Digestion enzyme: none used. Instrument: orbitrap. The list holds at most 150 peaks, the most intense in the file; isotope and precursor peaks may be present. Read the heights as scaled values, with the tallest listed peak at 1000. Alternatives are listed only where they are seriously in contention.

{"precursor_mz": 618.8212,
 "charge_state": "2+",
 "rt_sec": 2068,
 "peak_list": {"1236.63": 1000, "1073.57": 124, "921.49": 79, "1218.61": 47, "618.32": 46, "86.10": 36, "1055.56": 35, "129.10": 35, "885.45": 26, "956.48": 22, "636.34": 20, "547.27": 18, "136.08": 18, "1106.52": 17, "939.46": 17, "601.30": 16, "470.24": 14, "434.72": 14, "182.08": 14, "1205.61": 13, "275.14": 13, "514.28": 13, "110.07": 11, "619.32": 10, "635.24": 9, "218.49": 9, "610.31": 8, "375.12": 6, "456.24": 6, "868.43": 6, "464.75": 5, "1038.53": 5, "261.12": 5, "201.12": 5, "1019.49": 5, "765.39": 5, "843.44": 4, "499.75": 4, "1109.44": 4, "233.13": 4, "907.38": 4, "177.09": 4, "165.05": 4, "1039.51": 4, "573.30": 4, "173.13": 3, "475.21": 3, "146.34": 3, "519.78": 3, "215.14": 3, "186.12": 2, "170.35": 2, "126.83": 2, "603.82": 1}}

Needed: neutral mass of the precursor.
In daltons, 1235.628, from (m/z − 1.00728) × 2.

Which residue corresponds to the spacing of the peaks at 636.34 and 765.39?
Spacing 129.05 -> glutamate (E), residue mass 129.04.

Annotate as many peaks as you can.
y1 +Y	182.08
y5	636.34
y6 +E	765.39
y7 +R	921.49
b2 +LS	201.12
b5 +DRE	601.30
b7 +QR	885.45
b8 +A	956.48
b9 +V	1055.56
y8-NH3	1019.49
y9-NH3	1106.52
b7-NH3	868.43
b7-NH3²⁺	434.72
b8-NH3	939.46
b8-NH3²⁺	470.24
b9-NH3	1038.53
a2	173.13
a5	573.30
prec-NH3²⁺	610.31
prec	1236.63
L/I immonium	86.10
Y immonium	136.08

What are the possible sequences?
1. LSDREQRAVY 0.99

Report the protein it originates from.
DnaJ homolog subfamily C member 9 (DNAJC9, Q8WXX5), residues 69 to 78.

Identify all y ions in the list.
y1, y5, y6 and y7.